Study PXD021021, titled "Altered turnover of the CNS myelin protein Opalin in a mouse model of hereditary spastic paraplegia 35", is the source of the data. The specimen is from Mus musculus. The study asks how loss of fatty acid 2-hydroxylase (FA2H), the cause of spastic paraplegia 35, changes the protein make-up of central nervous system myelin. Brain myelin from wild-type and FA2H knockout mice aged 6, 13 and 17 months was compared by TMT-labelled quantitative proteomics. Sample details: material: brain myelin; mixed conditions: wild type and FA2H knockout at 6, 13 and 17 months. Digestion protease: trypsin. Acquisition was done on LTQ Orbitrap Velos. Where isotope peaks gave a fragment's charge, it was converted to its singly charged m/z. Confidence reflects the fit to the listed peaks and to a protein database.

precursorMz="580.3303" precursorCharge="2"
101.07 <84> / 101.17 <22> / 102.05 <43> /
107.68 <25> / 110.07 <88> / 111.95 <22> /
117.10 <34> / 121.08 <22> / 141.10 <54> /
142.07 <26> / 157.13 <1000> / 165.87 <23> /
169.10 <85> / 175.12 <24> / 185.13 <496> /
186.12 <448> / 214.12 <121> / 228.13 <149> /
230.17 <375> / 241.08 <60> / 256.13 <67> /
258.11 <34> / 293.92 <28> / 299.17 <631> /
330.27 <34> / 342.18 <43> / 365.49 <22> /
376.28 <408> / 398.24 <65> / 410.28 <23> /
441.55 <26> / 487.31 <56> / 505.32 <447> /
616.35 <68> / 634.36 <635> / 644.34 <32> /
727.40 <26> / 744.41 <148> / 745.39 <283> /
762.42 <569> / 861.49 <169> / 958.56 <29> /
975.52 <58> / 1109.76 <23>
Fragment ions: {"y1 +K[TMT6plex]": 376.28, "y2 +E": 505.32, "y3 +E": 634.36, "y4 +Q": 762.42, "y5 +V": 861.49, "b2 +AI": 185.13, "b3 +N": 299.17, "b4 +V": 398.24, "y2-H2O": 487.31, "y3-H2O": 616.35, "y4-H2O": 744.41, "y4-NH3": 745.39, "a2": 157.13, "internal-NV-CO": 186.12, "internal-NV": 214.12, "internal-IN": 228.13, "internal-QE": 258.11, "internal-NVQ": 342.18, "immonium Q": 101.07, "immonium E": 102.05, "intact tag": 230.17}
Peptide: AINVQEEK[TMT6plex] (very high)
Modifications: a TMT 6/10/11-plex tag on K8; Theoretical neutral mass: 1158.6447 Da; Mass error: +1.1 ppm; Explained intensity: 88%; Cleavages seen: 6 of 7; Taxon: Mus musculus; Observed mass: 1158.646 Da